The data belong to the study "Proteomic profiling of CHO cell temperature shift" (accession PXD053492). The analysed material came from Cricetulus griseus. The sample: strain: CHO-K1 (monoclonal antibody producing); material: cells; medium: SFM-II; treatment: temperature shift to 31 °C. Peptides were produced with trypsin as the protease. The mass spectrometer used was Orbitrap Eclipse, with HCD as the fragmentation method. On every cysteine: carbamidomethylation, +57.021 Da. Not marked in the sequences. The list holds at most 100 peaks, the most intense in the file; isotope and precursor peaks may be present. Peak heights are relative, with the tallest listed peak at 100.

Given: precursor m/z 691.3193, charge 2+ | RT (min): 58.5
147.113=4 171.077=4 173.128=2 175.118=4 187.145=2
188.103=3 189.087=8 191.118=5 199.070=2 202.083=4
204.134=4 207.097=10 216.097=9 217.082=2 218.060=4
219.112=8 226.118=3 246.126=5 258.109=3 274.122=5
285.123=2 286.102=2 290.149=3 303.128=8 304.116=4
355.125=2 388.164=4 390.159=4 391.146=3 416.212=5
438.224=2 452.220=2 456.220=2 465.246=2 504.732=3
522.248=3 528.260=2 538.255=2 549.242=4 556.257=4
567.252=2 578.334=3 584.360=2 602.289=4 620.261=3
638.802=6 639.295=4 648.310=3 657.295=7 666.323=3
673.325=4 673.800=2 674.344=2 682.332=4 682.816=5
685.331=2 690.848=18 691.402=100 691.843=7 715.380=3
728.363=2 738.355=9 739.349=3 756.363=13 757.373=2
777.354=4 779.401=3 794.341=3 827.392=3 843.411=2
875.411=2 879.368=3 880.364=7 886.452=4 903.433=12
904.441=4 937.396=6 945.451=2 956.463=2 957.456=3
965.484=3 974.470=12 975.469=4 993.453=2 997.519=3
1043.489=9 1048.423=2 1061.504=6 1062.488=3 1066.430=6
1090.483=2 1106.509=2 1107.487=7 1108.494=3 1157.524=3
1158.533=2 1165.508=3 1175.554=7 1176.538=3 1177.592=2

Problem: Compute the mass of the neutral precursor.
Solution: 1380.624 Da = 2 × (m/z − 1.00728).

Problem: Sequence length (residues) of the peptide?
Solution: 13 residues long.

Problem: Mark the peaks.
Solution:
NT-CO internal: 188.103
y2-H2O: 189.087
a2: 191.118
SN internal: 202.083
y2: 207.097
NT internal: 216.097
b2: 219.112
b3: 290.149
y3-H2O: 303.128
y3-NH3: 304.116
y4-H2O: 390.159
y4-NH3: 391.146
b8++: 452.220
b10-H2O++: 522.248
b12++: 638.802
b6: 657.295
b7-H2O: 738.355
b7: 756.363
b7 iso1: 757.373
b8: 903.433
b8 iso1: 904.441
b9-H2O: 956.463
b9: 974.470
b9 iso1: 975.469
b10-H2O: 1043.489
b10: 1061.504
b11-H2O: 1157.524
b11-H2O iso1: 1158.533
b11: 1175.554

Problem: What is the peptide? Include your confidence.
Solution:
- FAAEHTVFASNTS (prob. 99%)

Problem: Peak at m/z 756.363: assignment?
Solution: m/z 756.363: b7, the first 7 residues (FAAEHTV), charge 1+.

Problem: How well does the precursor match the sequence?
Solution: m/z calculated: 691.3228. Resulting error: -5.0 ppm.

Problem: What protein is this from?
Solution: Hydroxyacyl-coenzyme A dehydrogenase, mitochondrial (Hadh, A0A9J7F9H9), residues 137 to 149; number of other genes with the same peptide: 3.